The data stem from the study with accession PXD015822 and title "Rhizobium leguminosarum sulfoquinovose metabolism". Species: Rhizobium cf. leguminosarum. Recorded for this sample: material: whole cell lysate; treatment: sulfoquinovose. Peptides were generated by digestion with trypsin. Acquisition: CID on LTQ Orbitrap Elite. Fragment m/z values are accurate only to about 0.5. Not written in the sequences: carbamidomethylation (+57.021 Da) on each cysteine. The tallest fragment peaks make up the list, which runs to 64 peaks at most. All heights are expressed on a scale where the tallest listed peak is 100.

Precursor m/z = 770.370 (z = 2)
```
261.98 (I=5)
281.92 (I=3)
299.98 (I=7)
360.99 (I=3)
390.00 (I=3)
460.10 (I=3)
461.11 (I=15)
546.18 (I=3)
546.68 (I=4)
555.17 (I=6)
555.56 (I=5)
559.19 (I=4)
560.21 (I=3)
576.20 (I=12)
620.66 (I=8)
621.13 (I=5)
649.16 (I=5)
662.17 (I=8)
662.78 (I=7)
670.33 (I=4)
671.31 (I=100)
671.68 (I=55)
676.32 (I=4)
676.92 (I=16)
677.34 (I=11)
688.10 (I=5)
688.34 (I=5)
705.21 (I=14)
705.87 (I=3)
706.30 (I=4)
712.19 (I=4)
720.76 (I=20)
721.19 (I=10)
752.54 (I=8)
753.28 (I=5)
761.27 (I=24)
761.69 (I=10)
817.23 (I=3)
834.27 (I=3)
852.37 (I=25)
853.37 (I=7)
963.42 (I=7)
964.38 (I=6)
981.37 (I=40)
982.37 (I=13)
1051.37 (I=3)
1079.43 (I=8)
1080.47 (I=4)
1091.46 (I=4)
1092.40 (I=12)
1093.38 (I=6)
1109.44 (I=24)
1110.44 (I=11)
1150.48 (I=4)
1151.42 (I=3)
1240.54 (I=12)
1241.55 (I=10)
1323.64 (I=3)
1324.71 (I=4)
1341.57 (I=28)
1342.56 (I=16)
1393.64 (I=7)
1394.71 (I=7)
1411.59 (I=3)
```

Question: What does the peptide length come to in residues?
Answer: The peptide is 13 residues long.

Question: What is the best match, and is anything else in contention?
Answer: VVTMQEFEDAKDK (prob. 99%)

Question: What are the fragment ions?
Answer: 261.98 y2; 461.11 y4; 576.20 y5; 705.21 y6; 852.37 y7; 981.37 y8; 1109.44 y9; 555.17 y9++; 1240.54 y10; 1341.57 y11; 671.31 y11++; 720.76 y12++; 1079.43 b9; 1150.48 b10; 1393.64 b12; 834.27 y7-H2O; 963.42 y8-H2O; 1091.46 y9-H2O; 1092.40 y9-NH3; 1323.64 y11-H2O; 670.33 b6-H2O; 1051.37 a9; 761.27 precursor-H2O++; 853.37 y7 isotope; 982.37 y8 isotope; 1080.47 b9 isotope; 1093.38 y9-NH3 isotope; 1110.44 y9 isotope; 1151.42 b10 isotope; 1241.55 y10 isotope; 1342.56 y11 isotope; 1394.71 b12 isotope

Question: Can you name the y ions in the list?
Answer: y2, y4, y5, y6, y7, y8, y9, y10, y11 and y12.

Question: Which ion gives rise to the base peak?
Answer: The peak at m/z 671.31 belongs to y11++, i.e. the last 11 residues (TMQEFEDAKDK), charge 2+.

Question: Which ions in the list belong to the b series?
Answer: b9, b10 and b12.